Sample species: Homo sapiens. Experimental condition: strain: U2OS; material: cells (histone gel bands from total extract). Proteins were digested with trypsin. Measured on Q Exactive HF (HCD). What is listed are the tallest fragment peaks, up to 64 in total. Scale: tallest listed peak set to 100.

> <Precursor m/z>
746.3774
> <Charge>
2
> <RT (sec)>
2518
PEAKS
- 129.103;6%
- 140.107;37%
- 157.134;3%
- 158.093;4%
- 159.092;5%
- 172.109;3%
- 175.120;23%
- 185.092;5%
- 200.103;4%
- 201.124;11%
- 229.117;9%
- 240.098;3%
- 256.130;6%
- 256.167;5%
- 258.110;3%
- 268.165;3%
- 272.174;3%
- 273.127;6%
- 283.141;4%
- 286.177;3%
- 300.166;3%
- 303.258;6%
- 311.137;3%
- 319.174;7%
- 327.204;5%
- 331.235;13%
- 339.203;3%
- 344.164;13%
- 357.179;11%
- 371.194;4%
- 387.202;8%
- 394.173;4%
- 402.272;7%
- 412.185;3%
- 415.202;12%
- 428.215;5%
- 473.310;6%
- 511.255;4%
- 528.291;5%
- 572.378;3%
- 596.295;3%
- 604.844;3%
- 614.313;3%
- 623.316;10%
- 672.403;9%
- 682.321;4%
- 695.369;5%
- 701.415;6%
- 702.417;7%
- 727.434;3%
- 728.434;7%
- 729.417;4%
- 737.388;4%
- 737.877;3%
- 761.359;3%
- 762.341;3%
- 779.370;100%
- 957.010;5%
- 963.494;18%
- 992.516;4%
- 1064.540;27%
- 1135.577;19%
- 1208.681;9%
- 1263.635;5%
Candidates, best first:
* VEQATK(prop)PSFESGR, probability 90%
Modifications: propionylation on K6; Theoretical neutral mass: 1490.7365 Da; Mass error: +2.5 ppm; Intensity explained: 55%; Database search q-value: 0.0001; Source protein: RNA-binding motif protein, X chromosome (RBMX, P38159); Neutral mass: 1490.740 Da
Labelled peaks:
779.370	y7
1064.540	y9
175.120	y1
1135.577	y10
963.494	y8
357.179	b3
201.124	a2
623.316	y11-H2O^2+
229.117	b2
319.174	y3
185.092	internal-PS
1263.635	y11
428.215	b4
695.369	b6-H2O
682.321	y6
511.255	b5-H2O
158.093	y1-NH3
200.103	internal-QA
761.359	y7-H2O
258.110	internal-EQ
240.098	internal-EQ-H2O
286.177	internal-TK(prop)
762.341	y7-NH3
172.109	internal-QA-CO
268.165	internal-TK(prop)-H2O